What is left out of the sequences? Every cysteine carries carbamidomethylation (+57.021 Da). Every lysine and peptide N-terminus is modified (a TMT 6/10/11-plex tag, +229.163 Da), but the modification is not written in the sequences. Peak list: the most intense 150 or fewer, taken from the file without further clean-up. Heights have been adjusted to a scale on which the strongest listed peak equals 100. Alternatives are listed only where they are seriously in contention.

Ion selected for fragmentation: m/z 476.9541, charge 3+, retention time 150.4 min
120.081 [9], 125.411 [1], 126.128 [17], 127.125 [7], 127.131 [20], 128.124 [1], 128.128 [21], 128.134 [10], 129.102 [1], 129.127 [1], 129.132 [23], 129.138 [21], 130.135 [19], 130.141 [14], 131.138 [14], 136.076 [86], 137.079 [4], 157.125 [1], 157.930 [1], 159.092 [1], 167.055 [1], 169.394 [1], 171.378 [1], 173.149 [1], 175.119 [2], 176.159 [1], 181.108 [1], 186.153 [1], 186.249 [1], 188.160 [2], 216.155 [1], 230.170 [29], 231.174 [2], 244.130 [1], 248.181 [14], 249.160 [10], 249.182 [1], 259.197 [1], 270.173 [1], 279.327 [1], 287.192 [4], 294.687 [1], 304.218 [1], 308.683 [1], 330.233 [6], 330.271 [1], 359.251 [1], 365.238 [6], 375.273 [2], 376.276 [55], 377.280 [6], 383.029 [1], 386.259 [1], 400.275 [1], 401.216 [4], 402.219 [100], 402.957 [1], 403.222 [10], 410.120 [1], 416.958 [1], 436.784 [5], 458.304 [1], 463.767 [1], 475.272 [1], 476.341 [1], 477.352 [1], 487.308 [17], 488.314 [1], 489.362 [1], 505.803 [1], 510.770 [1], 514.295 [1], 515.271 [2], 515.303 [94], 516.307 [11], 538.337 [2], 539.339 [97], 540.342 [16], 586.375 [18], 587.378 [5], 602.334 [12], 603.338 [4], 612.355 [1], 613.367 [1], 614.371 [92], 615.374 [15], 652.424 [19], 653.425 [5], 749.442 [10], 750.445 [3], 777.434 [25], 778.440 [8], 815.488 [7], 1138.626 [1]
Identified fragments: 376.276 y1, 539.339 y2, 270.173 y2++, 652.424 y3, 815.488 y4, 287.192 b1, 402.219 b2, 515.303 b3, 614.371 b4, 777.434 b5, 359.251 y1-NH3, 259.197 a1, 487.308 a3, 586.375 a4, 749.442 a5, 136.076 imm. Y, 230.170 tag ion, 126.128 tag reporter, 127.125 tag reporter, 127.131 tag reporter, 128.124 tag reporter, 128.128 tag reporter, 128.134 tag reporter, 129.127 tag reporter, 129.132 tag reporter, 129.138 tag reporter, 130.135 tag reporter, 130.141 tag reporter, 131.138 tag reporter, 137.079 imm. Y iso1, 231.174 tag ion iso1, 377.280 y1 iso1, 403.222 b2 iso1, 488.314 a3 iso1, 516.307 b3 iso1, 540.342 y2 iso1, 587.378 a4 iso1, 615.374 b4 iso1, 653.425 y3 iso1, 750.445 a5 iso1, 778.440 b5 iso1
Interpretation: GDIVYIYK (0.99)
Chemical formula: C63[13C]8H111N11[15N]2O17
Calculated mass: 1427.8430 Da
Matched intensity: 89%
Bond coverage: 7 of 7
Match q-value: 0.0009
Species: Homo sapiens

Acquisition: The sample originates from Homo sapiens. Sample conditions: material: lung tissue; clinical group: never-smoker lung adenocarcinoma without EGFR or ALK alteration; extract: tryptic peptides, high-pH reversed-phase fraction, global proteome; fraction: 9. Enzymatic digestion was performed using trypsin. MS instrument: Q Exactive | fragmentation: HCD.